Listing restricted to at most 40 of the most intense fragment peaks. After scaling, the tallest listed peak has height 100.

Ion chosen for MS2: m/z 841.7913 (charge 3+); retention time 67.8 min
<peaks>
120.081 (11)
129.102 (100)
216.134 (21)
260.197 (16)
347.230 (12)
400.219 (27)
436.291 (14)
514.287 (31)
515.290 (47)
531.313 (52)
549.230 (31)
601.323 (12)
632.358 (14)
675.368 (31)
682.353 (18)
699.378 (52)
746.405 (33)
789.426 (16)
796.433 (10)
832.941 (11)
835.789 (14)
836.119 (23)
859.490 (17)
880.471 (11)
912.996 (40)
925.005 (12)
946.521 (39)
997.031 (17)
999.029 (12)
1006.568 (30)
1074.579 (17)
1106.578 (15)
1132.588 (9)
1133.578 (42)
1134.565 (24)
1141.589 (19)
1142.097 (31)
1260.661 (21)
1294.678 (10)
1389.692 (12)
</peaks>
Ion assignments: 260.197 y2 | 347.230 y3 | 531.313 y5 | 675.368 y7 | 746.405 y8 | 859.490 y9 | 946.521 y10 | 1074.579 y11 | 1260.661 y12 | 1389.692 y13 | 912.996 y17(2+) | 1141.589 y22(2+) | 699.378 b7 | 796.433 b8 | 1006.568 b10 | 632.358 b12(2+) | 789.426 b14(2+) | 832.941 b15(2+) | 925.005 b17(2+) | 997.031 b19(2+) | 1132.588 b22(2+) | 514.287 y5-17 | 601.323 y6-17 | 682.353 b7-17 | 880.471 b16-18(2+) | 835.789 prec-18(3+) | 836.119 prec-17(3+) | 216.134 internal SK | 400.219 internal LASQ | 436.291 internal PPLK | 1142.097 y22(2+) iso1
Proposed peptide: KLASQGNPPLKEWQSLAGSPSSKL - 99%
Modifications: none
Formula: C112H183N31O35
Calculated mass: 2522.3493 Da
Error: +1.1 ppm
Intensity explained: 70%
From protein: Peroxisomal bifunctional enzyme (EHHADH, Q08426)
Location: 700-723
Protein's organism: Homo sapiens
Precursor neutral mass: 2522.352 Da
Order not fixed by the main ion series: K1-L2, A3-N7, P9-L10, G18-S19, P20-S21, K23-L24

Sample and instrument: The biological source of the sample is Homo sapiens. Conditions of this sample: extract: HLA-I bound peptides (immunoprecipitation). Proteolytic digestion was not part of the sample preparation. Note that the data were acquired on Orbitrap Fusion Lumos with HCD fragmentation.